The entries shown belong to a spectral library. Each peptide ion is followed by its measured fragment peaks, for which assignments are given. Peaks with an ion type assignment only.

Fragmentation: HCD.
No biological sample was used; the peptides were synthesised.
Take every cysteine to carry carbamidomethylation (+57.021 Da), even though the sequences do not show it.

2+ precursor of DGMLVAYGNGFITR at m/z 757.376
104.053,6 = imm. M
175.118,2 = y1+
185.165,2 = int. LV-CO
213.159,2 = int. LV
276.100,2 = a3+
276.167,4 = y2+
284.196,1 = int. LVA
302.153,4 = int. GML
304.095,43 = b3+
389.185,4 = a4+
389.250,4 = y3+
399.169,2 = b4-H2O+
401.222,3 = int. GMLV
417.179,37 = b4+
488.253,5 = a5+
498.239,1 = b5-H2O+
499.756,1 = y9++
516.247,17 = b5+
536.317,3 = y4+
549.289,2 = y10++
559.290,3 = a6+
569.275,2 = b6-H2O+
587.285,11 = b6+
593.338,4 = y5+
605.831,3 = y11++
707.382,7 = y6+
748.370,5 = precursor-H2O++
750.348,4 = b7+
764.403,43 = y7+
807.369,1 = b8+
910.441,2 = y8-NH3+
927.466,48 = y8+
981.478,3 = y9-NH3+
998.503,100 = y9+
1097.572,42 = y10+
1210.655,7 = y11+
Conf.: 0.99